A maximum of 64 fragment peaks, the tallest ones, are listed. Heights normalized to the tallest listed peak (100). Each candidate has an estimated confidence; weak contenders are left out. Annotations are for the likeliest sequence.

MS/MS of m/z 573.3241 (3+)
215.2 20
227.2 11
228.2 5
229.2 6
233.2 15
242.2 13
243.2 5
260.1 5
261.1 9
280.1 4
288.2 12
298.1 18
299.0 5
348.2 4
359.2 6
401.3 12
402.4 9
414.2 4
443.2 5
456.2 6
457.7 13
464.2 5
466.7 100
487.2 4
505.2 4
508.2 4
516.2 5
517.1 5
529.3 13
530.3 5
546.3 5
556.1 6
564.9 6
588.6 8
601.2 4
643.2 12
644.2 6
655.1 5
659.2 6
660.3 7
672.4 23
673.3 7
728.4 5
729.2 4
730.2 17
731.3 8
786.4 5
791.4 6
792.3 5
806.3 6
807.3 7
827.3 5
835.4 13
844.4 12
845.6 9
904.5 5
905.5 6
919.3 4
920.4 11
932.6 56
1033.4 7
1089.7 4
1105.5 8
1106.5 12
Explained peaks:
288.2  y2 +LR
401.3  y3 +L
529.3  y4 +Q
643.2  y5 +N
844.4  y7 +NS
1105.5  y10 +GGF
660.3  y12^2 +TL
298.1  b3 +AIL
280.1  b3-H2O
530.3  y4 13C
644.2  y5 13C
Possible peptides:
1) AILTTLGGFNSNQLLR [almost certain]
PTMs: none
Mass error: -1.0 ppm
Intensity explained: 17%
Source protein: Putative carboxypeptidase YocD (yocD, O35046)
Protein positions: 78-93
Observed mass: 1716.950 Da

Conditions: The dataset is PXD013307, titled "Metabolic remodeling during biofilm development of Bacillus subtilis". The sample was prepared from Bacillus subtilis subsp. subtilis NCIB 3610 = ATCC 6051 = DSM 10. Digestion of the proteins employed trypsin. The technique used to fragment the peptides was HCD. The fragment scans are low resolution (about ±0.5 m/z).